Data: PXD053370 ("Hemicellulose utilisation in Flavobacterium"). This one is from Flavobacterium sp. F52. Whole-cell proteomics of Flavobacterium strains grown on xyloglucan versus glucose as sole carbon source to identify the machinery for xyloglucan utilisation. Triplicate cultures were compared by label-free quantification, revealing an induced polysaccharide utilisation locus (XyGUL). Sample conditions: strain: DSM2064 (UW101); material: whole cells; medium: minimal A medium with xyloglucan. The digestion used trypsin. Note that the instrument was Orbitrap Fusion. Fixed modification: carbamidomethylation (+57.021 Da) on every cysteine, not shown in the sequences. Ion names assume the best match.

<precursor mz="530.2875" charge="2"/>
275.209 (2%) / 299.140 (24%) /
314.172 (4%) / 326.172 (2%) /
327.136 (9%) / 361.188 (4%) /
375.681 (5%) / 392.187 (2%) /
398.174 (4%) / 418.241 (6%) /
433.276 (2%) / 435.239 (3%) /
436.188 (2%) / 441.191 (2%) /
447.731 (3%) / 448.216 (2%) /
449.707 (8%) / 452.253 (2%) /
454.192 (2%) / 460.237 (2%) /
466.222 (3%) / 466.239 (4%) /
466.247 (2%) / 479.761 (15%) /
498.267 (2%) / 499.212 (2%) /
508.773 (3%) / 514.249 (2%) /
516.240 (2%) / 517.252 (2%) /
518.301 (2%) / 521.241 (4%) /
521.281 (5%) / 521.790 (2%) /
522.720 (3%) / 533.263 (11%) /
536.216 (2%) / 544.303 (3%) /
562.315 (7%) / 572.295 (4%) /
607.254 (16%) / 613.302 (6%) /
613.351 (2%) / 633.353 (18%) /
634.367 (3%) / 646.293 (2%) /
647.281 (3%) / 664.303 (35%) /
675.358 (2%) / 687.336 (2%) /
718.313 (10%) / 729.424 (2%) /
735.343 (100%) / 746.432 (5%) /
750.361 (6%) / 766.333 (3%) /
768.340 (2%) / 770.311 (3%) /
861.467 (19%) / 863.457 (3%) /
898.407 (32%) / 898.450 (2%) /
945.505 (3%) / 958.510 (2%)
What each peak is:
- y2, 275.209
- y4, 433.276
- y5, 562.315
- y6, 633.353
- y7, 746.432
- y8, 861.467
- y9, 958.510
- y9(2+), 479.761
- y5-18, 544.303
- y7-17, 729.424
- prec-18(2+), 521.281
Top hit: TPDLAEASKK
Confidence in the match: confident, 99%
PTMs: none | Chemical formula: C45H78N12O17 | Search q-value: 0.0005 | Stretches of unproven order: A7-S8
Probably mixed in: YYAMDRDK, 2+, precursor 531.24. Ions: y3 418.241, y4 533.263, y5 664.303, y6 735.343, y7 898.407